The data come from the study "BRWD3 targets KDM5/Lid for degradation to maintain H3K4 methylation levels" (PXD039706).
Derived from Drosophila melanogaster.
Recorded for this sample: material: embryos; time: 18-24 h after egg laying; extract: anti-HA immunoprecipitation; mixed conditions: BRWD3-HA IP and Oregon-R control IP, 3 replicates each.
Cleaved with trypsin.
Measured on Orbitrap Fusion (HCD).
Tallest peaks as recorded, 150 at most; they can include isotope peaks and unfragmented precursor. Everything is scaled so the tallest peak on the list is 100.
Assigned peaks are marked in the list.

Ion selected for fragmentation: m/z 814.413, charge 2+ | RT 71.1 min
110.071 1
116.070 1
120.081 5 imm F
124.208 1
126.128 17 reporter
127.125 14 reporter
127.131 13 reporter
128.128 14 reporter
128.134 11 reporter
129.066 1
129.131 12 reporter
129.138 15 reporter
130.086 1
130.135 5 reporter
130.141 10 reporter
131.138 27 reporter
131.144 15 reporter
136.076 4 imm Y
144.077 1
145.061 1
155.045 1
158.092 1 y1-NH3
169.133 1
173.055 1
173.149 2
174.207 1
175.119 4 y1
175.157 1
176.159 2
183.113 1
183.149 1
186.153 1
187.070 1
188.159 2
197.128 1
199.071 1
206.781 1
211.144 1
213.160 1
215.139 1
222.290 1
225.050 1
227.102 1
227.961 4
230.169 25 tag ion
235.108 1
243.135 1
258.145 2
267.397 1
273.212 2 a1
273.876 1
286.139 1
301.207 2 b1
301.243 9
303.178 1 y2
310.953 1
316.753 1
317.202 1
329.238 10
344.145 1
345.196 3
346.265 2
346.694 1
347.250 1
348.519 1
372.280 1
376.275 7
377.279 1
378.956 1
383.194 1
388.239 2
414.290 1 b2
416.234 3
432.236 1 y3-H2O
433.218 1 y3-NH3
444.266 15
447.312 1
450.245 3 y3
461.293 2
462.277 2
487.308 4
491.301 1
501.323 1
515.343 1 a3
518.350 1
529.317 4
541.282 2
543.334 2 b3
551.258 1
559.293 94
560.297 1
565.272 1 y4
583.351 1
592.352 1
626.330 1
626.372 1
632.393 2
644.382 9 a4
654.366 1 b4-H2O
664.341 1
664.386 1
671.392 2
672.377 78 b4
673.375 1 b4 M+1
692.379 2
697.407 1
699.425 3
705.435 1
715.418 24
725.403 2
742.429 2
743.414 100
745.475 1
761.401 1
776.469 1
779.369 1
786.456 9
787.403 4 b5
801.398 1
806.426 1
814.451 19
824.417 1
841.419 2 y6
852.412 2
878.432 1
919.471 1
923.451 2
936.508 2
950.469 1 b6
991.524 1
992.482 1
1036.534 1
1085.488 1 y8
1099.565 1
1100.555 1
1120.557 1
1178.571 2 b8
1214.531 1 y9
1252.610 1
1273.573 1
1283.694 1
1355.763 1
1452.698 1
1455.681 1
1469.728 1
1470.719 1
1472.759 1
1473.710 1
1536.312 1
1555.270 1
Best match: (+229.16)-ALEEDYLDFQR (confident)
Modified residues: a TMT 6/10/11-plex tag on the N-terminus | Formula: C70[13C]4H111N16[15N]O24 | Calculated monoisotopic mass: 1626.8092 Da | Intensity explained: 43% | Source protein: Septin-2 (Septin2, P54359) | Organism: Drosophila melanogaster | Precursor neutral mass: 1626.811 Da | Order not fixed by the main ion series: none